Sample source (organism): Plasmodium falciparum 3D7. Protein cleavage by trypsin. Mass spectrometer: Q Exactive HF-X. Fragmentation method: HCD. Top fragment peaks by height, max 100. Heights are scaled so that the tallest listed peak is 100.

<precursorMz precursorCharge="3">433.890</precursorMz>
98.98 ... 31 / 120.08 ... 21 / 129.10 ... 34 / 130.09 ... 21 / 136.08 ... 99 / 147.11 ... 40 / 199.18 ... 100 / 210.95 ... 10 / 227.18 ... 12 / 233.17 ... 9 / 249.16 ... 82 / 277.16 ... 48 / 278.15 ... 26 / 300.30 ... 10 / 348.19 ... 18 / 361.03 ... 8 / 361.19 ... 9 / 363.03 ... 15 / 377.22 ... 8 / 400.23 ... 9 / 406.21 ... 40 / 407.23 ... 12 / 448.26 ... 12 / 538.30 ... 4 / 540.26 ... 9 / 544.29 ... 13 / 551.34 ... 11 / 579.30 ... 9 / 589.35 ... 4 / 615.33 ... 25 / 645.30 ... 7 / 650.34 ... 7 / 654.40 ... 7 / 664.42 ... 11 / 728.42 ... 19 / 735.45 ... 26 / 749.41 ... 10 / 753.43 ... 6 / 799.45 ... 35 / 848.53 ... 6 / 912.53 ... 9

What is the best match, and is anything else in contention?
NDALHVAMAVMK
Posterior probability: 99%

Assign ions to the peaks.
129.10 = y1-H2O | 130.09 = y1-NH3 | 147.11 = y1 | 278.15 = y2 | 361.19 = b7^2 | 377.22 = y3 | 448.26 = y4 | 579.30 = y5 | 650.34 = b6 | 749.41 = y7

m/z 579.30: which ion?
m/z 579.30 is identified as y5, representing the last 5 residues (MAVMK), charge 1+.

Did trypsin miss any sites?
No missed cleavages.

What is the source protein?
Rhomboid-like protease (PF3D7_0506900, Q8I433), residues 652 to 663.